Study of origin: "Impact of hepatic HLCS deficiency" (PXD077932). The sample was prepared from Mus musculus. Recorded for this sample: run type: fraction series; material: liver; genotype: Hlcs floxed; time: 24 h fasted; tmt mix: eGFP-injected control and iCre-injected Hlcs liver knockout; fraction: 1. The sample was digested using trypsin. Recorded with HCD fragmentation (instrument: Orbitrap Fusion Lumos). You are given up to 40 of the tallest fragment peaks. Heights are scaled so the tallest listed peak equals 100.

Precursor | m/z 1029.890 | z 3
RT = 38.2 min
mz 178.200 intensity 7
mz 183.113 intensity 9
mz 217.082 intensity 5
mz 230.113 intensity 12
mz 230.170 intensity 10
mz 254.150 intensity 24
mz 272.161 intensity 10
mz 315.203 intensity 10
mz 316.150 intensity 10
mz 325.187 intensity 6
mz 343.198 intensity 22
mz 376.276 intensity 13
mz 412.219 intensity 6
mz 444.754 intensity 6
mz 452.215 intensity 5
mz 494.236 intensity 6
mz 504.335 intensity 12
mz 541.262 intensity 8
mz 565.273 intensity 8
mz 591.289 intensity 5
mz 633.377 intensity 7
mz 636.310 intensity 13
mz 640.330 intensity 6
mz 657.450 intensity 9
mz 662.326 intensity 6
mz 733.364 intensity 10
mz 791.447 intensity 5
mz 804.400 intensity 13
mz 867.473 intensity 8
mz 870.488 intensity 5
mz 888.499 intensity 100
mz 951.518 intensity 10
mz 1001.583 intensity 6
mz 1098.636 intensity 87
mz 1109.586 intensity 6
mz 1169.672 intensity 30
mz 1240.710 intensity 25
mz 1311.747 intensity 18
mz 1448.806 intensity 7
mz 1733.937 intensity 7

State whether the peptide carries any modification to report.
Yes, it has a TMT 6/10/11-plex tag on K29.

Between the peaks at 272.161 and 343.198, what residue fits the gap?
Taking the difference yields 71.037, in agreement with alanine (A), residue mass 71.037.

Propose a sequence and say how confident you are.
LSAAISEVVSQTPAPSTHAAAPLPGTEQK(+229.16)
Reliability: very high, 99%

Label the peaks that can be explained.
b2-H2O+	183.113
int(SE)	217.082
int(QT)	230.113
tag ion	230.170
b3-H2O+	254.150
b3+	272.161
a4+	315.203
int(SEV)	316.150
b4-H2O+	325.187
b4+	343.198
y1+	376.276
y6++	444.754
int(PSTHA)	494.236
y2+	504.335
int(PSTHAA)	565.273
int(PAPSTH)	591.289
y3+	633.377
y5+	791.447
y15++	867.473
b9+	870.488
y6+	888.499
y17++	951.518
y7+	1001.583
y8+	1098.636
y20++	1109.586
y9+	1169.672
y10+	1240.710
y11+	1311.747
y12+	1448.806
y15+	1733.937

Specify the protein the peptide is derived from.
Calpastatin (Cast, P51125), residues 613 to 641.

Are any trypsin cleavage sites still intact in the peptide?
None were missed.